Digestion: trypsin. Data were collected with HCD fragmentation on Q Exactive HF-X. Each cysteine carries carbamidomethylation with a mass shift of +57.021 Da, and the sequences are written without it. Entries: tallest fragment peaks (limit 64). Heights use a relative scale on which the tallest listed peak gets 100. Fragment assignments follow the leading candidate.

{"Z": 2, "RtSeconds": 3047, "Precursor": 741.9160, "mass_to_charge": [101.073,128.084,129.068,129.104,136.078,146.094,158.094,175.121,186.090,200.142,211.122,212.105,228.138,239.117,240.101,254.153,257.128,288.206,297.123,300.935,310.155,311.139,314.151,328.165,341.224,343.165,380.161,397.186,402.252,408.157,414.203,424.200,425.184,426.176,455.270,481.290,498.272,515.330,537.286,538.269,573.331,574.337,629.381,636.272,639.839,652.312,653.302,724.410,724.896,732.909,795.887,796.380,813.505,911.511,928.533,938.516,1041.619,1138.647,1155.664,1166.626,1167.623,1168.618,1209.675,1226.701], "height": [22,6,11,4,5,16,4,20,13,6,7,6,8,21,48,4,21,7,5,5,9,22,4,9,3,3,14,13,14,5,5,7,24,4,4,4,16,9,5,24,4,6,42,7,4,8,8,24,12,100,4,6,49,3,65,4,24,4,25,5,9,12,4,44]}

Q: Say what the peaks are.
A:
mz,ion
175.121,y1
288.206,y2
402.252,y3
629.381,y5
813.505,y7
928.533,y8
1041.619,y9
1155.664,y10
1226.701,y11
257.128,b2
328.165,b3
158.094,y1-NH3
911.511,y8-NH3
1138.647,y10-NH3
1209.675,y11-NH3
239.117,b2-H2O
240.101,b2-NH3
310.155,b3-H2O
311.139,b3-NH3
424.200,b4-H2O
425.184,b4-NH3
537.286,b5-H2O
538.269,b5-NH3
652.312,b6-H2O
653.302,b6-NH3
101.073,a1
732.909,prec-H2O^2+
186.090,int. AN
200.142,int. NL-CO
228.138,int. NL
314.151,int. QAN
341.224,int. INL
343.165,int. NLD
414.203,int. ANLD
455.270,int. INLN

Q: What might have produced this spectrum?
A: QQANLDAINLNLR
ID confidence: very high